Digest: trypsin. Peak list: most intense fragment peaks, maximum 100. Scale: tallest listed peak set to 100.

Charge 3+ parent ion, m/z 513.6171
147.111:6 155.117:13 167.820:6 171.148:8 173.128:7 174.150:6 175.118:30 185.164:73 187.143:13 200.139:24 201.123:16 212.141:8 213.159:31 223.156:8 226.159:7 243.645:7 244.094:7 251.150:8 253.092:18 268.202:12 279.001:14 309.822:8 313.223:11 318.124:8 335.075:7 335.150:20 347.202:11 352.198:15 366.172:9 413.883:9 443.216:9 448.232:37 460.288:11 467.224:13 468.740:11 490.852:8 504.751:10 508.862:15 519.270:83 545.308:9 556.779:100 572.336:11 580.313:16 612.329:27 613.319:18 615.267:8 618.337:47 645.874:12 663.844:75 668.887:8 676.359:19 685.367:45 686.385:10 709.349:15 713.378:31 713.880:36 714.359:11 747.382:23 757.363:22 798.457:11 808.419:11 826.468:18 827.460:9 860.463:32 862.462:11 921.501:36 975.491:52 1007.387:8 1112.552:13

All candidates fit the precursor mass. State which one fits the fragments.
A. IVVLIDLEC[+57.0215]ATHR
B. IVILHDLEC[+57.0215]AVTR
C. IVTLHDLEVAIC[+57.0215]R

Option C.

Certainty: 99%
Identified fragments: 175.118 y1; 335.150 y2; 448.232 y3; 519.270 y4; 618.337 y5; 747.382 y6; 860.463 y7; 975.491 y8; 1112.552 y9; 556.779 y9^2; 613.319 y10^2; 663.844 y11^2; 713.378 y12^2; 213.159 b2; 921.501 b8; 318.124 y2-NH3; 185.164 a2; 173.128 internal VT-CO; 201.123 internal VT; 223.156 internal LH-CO; 251.150 internal LH; 253.092 internal HD; 352.198 internal TLH; 467.224 internal TLHD; 713.880 y12^2 isotope